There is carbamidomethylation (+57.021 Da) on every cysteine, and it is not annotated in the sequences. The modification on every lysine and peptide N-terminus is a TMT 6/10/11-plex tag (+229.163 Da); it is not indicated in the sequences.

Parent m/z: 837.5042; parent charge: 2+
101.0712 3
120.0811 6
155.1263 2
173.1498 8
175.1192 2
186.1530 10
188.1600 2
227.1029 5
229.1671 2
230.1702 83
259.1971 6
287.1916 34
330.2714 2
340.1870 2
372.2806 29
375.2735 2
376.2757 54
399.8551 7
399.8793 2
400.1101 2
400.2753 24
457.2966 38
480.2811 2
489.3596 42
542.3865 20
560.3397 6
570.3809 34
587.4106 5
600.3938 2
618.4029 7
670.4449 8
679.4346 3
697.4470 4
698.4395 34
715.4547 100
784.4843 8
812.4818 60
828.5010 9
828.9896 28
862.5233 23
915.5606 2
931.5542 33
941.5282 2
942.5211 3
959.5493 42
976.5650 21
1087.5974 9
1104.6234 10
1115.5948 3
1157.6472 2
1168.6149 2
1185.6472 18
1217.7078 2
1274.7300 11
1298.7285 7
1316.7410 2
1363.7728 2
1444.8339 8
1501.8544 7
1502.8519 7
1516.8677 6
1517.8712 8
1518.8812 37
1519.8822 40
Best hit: GLGLQNFPELK
P(correct): 99%
PTMs: only the fixed ones
Molecular formula: C72[13C]8H130N16[15N]2O20
Precursor mass error: +1.2 ppm
Species: Rattus norvegicus
Peptide ends: one end was not made by the enzyme
Ion assignments: 715.45 -> y4 | 230.17 -> intact tag | 812.48 -> b6 | 376.28 -> y1 | 959.55 -> b7 | 489.36 -> y2 | 457.30 -> b3 | 570.38 -> b4 | 698.44 -> b5 | 287.19 -> b1 | 931.55 -> a7 | 372.28 -> a2 | 828.99 -> p-NH3^2 | 400.28 -> b2 | 862.52 -> y5 | 976.57 -> y6 | 542.39 -> a4 | 1185.65 -> b9 | 1274.73 -> y9 | 1104.62 -> y7 | 828.50 -> p-H2O^2 | 1087.60 -> y7-NH3 | 784.48 -> a6 | 670.44 -> a5 | 618.40 -> y3 | 1298.73 -> b10 | 259.20 -> a1 | 120.08 -> imm. F | 227.10 -> int(PE) | 697.45 -> y4-H2O | 942.52 -> b7-NH3 | 101.07 -> imm. Q | 1157.65 -> a9 | 1168.61 -> b9-NH3 | 1217.71 -> y8 | 340.19 -> int(PEL) | 600.39 -> y3-H2O

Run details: The biological material was derived from Rattus norvegicus. The peptides come from proteins digested with trypsin. Mass spectrometer Q Exactive, fragmentation HCD.